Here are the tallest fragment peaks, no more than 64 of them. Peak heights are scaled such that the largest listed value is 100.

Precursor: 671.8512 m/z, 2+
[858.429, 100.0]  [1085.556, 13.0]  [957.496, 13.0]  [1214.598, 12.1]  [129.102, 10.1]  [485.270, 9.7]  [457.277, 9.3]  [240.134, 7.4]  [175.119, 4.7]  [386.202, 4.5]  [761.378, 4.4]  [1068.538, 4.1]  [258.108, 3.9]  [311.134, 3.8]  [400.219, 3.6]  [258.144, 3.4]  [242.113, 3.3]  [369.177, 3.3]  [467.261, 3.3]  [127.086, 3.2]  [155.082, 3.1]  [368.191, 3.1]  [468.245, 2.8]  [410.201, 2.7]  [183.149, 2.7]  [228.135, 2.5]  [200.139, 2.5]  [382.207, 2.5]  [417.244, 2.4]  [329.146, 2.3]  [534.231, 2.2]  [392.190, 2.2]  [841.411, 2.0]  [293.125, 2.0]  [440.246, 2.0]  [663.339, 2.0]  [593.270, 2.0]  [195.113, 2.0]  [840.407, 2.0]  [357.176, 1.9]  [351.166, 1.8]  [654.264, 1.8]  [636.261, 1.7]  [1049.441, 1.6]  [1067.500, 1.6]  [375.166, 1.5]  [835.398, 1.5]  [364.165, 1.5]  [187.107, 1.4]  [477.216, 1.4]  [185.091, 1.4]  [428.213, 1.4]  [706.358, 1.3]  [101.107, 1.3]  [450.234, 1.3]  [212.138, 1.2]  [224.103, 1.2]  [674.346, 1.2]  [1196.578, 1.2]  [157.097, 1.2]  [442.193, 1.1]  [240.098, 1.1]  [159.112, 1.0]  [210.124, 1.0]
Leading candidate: KEQVPSGAELER
Posterior probability: 0.99
Not ruled out: -
Mods: none
Molecular formula: C56H95N17O21
Calculated monoisotopic mass: 1341.6888 Da
Precursor mass error: -0.7 ppm
Explained intensity: 77%
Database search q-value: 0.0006
Precursor neutral mass: 1341.688 Da
Order not shown by the fragments: G7-E9, L10-E11
Peaks accounted for: 175.119 [y1]; 417.244 [y3]; 674.346 [y6]; 761.378 [y7]; 858.429 [y8]; 957.496 [y9]; 1085.556 [y10]; 1214.598 [y11]; 258.144 [b2]; 386.202 [b3]; 485.270 [b4]; 400.219 [y3-NH3]; 841.411 [y8-NH3]; 1068.538 [y10-NH3]; 1196.578 [y11-H2O]; 240.134 [b2-H2O]; 368.191 [b3-H2O]; 369.177 [b3-NH3]; 467.261 [b4-H2O]; 468.245 [b4-NH3]; 101.107 [a1]; 457.277 [a4]; 663.339 [parent-NH3++]; 157.097 [int PS-CO]; 185.091 [int PS]; 200.139 [int QV-CO]; 224.103 [int PSG-H2O]; 228.135 [int QV]; 240.098 [int EQ-H2O]; 242.113 [int PSG]; 258.108 [int EQ]; 357.176 [int EQV]; 442.193 [int PSGAE]

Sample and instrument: Sample conditions: material: cells. Enzymatic digestion was performed using trypsin. MS instrument: Orbitrap Fusion Lumos.